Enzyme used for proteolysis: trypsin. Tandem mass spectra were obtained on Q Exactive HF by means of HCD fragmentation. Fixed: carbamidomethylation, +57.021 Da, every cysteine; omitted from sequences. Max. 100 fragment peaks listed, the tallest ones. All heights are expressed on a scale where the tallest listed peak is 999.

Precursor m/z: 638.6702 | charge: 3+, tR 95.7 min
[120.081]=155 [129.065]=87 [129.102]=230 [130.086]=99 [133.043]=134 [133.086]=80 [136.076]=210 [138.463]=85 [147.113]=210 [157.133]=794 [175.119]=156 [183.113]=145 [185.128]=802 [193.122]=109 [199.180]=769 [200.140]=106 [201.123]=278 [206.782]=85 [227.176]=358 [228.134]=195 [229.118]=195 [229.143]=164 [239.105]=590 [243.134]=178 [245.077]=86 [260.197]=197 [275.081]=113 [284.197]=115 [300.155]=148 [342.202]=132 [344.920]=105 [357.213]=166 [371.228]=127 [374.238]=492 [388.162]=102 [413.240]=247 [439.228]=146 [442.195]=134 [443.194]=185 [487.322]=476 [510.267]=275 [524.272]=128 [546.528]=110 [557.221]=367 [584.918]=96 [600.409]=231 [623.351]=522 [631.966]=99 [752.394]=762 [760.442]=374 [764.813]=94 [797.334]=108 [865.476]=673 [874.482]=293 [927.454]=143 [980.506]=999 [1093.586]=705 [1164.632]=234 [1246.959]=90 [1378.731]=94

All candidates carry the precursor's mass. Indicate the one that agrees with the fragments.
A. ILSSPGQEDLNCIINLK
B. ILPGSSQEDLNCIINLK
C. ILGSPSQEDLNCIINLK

ILGSPSQEDLNCIINLK, option C.

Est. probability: 0.99
Annotated peaks:
y1-H2O 129.102
y1-NH3 130.086
Imm-C(cam) 133.043
y1 147.113
a2 199.180
b2 227.176
y2 260.197
b3 284.197
y3-NH3 357.213
b4 371.228
y3 374.238
int. PSQE 442.195
y4 487.322
int. PSQED 557.221
y5 600.409
y6 760.442
y7 874.482
b9 927.454